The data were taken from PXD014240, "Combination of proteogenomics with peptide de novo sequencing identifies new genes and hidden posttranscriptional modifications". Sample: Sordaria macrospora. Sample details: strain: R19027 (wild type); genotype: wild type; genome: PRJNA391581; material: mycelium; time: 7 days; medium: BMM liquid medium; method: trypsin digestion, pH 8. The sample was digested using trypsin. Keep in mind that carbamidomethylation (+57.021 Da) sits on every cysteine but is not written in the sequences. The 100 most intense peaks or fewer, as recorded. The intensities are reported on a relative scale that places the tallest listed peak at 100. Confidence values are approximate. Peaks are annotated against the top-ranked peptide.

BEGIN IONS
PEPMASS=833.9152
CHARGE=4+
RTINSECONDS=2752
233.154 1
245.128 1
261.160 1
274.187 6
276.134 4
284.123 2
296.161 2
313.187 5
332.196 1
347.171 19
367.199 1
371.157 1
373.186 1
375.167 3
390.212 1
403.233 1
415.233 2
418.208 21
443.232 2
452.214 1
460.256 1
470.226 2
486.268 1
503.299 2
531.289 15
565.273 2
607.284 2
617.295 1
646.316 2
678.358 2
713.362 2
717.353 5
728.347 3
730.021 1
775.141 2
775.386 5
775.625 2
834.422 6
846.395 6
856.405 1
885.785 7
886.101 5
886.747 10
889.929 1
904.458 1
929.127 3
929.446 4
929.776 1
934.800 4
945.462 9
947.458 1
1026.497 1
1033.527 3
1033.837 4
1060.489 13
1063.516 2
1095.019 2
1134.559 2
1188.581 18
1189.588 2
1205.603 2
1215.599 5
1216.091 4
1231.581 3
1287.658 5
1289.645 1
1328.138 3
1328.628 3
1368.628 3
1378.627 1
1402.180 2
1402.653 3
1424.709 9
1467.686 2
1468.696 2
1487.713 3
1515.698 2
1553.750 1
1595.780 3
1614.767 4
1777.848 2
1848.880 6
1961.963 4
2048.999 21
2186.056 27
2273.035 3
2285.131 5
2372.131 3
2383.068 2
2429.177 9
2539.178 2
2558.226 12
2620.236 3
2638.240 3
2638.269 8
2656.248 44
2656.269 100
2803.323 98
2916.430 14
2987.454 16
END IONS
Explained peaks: y2 +VR at 274.187; y3 +E at 403.233; y5 +DQ at 646.316; y6 +A at 717.353; y7 +E at 846.395; y8 +V at 945.462; y9 +D at 1060.489; y10 +K at 1188.581; y11 +V at 1287.658; y12 +H at 1424.709; y13 +E at 1553.750; y15 +SH at 1777.848; y16 +A at 1848.880; y17 +L at 1961.963; y18 +S at 2048.999; y19 +H at 2186.056; y20 +V at 2285.131; y21 +S at 2372.131; y22 +G at 2429.177; y23 +E at 2558.226; y24 2+ +P at 1328.138; b3 +AFQ at 347.171; b4 +A at 418.208; b5 +I at 531.289; b6 +F at 678.358; b8 +PE at 904.458; y20-NH3 2+ at 1134.559; y24-NH3 at 2638.240; a4 at 390.212; a5 at 503.299; int. PEG at 284.123; int. QAI at 313.187; int. AIF at 332.196; int. PEGS at 371.157; int. FQAI at 460.256; int. PEGSV at 470.226; int. PEGSVH at 607.284; y10 isotope at 1189.588
Plausible peptides:
  AFQAIFPEGSVHSLASHEHVKDVEADQEVR: confident
Molecular formula: C146H222N42O48 | Calculated monoisotopic mass: 3331.6222 Da | Precursor error: +2.9 ppm | Backbone bonds with an ion: 24 of 29 | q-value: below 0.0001 | From protein: Protein-serine/threonine kinase (SMACR_01802, A0A8S9A082) | Protein positions: 40-69 | Observed mass: 3331.632 Da | Order not shown by the fragments: A1-Q3, S16-H17, D26-Q27, V29-R30